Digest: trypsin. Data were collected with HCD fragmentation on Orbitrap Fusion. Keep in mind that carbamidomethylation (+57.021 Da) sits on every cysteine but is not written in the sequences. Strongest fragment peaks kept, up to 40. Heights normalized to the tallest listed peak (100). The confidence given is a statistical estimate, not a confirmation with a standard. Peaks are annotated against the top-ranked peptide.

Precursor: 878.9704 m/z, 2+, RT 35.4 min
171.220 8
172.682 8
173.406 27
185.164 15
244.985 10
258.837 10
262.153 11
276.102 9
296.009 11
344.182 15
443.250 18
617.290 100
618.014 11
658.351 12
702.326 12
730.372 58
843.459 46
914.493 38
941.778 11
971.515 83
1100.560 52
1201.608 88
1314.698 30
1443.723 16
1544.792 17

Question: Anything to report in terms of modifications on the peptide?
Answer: No modification to report.

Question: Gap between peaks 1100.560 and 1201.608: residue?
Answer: The spacing of 101.048 matches threonine (T), whose residue mass is 101.048.

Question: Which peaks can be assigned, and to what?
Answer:
y2 +SR 262.153
y5 +PEE 617.290
y6 +L 730.372
y9 +GAL 971.515
y10 +E 1100.560
y11 +T 1201.608
y12 +L 1314.698
y13 +E 1443.723
y14 +T 1544.792
b4 443.250
b8 843.459
b9 +A 914.493
a2 185.164
internal TEL 344.182

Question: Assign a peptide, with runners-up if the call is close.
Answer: {"LVTELTEGALLPEESR": "99%"}

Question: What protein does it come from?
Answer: Cyclic di-GMP phosphodiesterase Gmr (gmr3, A0A0D8FV49), residues 623 to 638.